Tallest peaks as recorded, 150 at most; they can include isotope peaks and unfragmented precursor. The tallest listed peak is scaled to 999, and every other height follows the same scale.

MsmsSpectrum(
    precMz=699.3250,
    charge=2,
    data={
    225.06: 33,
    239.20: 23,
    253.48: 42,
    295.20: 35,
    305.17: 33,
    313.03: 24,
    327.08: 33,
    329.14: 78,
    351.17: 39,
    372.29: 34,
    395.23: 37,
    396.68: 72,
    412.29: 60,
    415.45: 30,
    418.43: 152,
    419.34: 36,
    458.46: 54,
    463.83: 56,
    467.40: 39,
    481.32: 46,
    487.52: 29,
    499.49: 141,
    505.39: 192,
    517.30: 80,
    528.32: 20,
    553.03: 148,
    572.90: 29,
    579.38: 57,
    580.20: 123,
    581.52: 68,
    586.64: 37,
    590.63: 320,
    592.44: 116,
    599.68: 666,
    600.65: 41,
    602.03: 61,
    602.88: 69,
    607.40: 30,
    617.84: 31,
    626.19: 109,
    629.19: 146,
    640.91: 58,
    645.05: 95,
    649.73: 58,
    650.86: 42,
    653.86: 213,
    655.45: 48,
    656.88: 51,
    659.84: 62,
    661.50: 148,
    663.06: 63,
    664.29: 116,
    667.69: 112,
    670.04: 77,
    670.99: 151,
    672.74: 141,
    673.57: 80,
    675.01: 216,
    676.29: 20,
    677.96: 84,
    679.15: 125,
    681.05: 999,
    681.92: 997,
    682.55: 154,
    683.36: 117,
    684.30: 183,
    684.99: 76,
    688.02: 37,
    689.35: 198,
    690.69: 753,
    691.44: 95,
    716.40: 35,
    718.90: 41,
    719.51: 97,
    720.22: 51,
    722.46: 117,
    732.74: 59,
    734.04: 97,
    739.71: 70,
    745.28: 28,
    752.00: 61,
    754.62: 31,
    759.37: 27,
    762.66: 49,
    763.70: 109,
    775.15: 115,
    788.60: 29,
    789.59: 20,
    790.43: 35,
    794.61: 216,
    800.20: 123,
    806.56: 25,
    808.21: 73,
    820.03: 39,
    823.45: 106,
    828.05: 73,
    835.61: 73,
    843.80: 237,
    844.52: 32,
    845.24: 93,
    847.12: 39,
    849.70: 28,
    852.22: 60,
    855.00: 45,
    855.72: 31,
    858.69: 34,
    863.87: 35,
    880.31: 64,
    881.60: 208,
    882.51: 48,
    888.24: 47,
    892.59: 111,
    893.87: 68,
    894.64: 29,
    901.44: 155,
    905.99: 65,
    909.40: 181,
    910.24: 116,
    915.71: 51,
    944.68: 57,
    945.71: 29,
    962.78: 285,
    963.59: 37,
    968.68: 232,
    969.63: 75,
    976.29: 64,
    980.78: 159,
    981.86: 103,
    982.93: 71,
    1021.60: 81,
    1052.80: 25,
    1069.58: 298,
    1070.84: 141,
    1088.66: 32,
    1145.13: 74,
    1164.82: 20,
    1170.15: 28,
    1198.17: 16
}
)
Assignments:
ion	m/z
prec-H2O++	690.69
y12++	599.68
y12-H2O++	590.63
y11	1069.58
y10	968.68
y8	794.61
y9	881.60
y5	505.39
b10	980.78
y4	418.43
y7-H2O	661.50
b5-H2O	499.49
y6	592.44
b10 13C	981.86
b7	719.51
b5	517.30
y10 13C	969.63
y9 13C	882.51
y4 13C	419.34
b8-H2O	788.60
b8	806.56
b12	1164.82
Best candidate: SLQTSSDSSSPSSK (prob. 99%)
Modified residues: none; Mass error: +2.6 ppm; Bonds covered: 10 of 13; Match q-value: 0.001; Protein match: Glycosyltransferase (SELMODRAFT_160724, D8T3R1); Residues: 3-16; Taxon: Selaginella moellendorffii; Neutral mass: 1396.635 Da; Termini: one end was not made by the enzyme; Order not fixed by the main ion series: S1-L2, P11-S12, S13-K14

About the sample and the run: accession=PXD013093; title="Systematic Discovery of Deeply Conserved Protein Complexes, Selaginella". Sampled organism(s): Selaginella moellendorffii. Sample conditions: run type: fraction series; material: green tissue; extract: native protein extract, size exclusion chromatography; fraction: SEC fraction 26. The sample was digested using trypsin. Instrument | Orbitrap Fusion Lumos. Low-resolution MS/MS; allow 0.5 m/z on fragment masses.